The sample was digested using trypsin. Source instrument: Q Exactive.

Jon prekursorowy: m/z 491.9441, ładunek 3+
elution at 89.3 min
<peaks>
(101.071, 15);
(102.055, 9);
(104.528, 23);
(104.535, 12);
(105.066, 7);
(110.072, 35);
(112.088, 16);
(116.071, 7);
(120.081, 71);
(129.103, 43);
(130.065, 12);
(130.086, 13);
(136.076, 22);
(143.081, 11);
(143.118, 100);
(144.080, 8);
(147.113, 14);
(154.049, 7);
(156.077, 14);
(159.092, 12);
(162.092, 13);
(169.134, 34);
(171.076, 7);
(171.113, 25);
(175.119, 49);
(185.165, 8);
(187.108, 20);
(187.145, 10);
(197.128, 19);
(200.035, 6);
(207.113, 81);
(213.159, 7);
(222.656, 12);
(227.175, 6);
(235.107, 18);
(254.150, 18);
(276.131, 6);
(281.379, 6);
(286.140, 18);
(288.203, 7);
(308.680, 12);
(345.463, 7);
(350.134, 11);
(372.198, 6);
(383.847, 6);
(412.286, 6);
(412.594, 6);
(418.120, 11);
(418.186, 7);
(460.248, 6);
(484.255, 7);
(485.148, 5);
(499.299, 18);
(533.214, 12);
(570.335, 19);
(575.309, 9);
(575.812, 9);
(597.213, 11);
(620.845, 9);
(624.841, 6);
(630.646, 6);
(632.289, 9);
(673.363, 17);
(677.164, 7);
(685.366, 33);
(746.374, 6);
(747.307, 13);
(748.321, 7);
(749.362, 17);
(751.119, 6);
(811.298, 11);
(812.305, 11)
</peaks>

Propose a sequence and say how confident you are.
KPVGIFTDGDLRR
Reliability: 99%

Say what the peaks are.
y1: 175.12
y3^2+: 222.66
y5^2+: 308.68
y10^2+: 575.31
y11^2+: 624.84
y12^2+: 673.36
b2-NH3^2+: 105.07
imm R-NH3: 112.09
imm F: 120.08
y10^2+ isotope: 575.81

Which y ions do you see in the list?
y1, y3, y5, y10, y11 and y12.

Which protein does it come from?
Sugar isomerase, KpsF/GutQ family (L490_4324, A0ABR4RL73), residues 248 to 260.

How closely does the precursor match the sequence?
Calculated m/z: 491.9439; error: +0.3 ppm.

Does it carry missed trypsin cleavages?
missed=1; after R12.